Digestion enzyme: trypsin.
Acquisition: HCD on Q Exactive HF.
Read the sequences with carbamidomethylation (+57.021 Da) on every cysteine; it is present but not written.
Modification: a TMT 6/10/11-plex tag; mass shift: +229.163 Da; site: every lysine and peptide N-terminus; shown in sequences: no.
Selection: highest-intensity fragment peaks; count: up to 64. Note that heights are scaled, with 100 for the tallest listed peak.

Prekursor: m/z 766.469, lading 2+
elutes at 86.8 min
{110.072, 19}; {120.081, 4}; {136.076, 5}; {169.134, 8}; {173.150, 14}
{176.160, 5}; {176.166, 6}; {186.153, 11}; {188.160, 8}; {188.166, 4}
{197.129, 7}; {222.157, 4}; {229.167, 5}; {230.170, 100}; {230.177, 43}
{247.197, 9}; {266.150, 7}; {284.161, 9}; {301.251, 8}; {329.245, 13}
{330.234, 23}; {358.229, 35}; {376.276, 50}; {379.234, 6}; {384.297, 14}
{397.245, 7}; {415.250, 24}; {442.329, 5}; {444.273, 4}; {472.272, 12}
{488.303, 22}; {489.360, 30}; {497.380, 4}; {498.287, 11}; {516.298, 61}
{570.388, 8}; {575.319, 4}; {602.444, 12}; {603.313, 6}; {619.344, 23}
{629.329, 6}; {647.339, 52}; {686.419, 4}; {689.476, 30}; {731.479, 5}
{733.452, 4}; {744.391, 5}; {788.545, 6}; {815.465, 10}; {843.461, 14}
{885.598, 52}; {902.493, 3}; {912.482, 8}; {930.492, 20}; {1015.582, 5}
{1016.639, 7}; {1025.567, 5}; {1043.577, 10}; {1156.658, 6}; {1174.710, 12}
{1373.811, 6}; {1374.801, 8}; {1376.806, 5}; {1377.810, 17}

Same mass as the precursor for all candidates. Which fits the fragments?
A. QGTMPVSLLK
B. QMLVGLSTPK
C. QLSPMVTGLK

A, peptide QGTMPVSLLK. b and y ions matched to peaks: 17 for A, 4 for B and 6 for C.

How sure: 99%
Ions assigned: cleaved tag (230.170); b(3) (516.298); b(4) (647.339); y(6) (885.598); y(1) (376.276); b(1) (358.229); y(2) (489.360); y(4) (689.476); b(2) (415.250); a(1) (330.234); a(4) (619.344); a(3) (488.303); b(7) (930.492); b(6) (843.461); y(9) (1174.710); y(3) (602.444); b(3)-H2O (498.287); b(8) (1043.577); a(6) (815.465); int(PVS) (284.161); int(PV-CO) (169.134); b(7)-H2O (912.482); y(7) (1016.639); int(PVSL) (397.245); int(PVS-H2O) (266.150); int(PV) (197.129); b(4)-H2O (629.329); b(9) (1156.658); y(5) (788.545); b(8)-H2O (1025.567); a(8) (1015.582); b(5) (744.391); a(7) (902.493)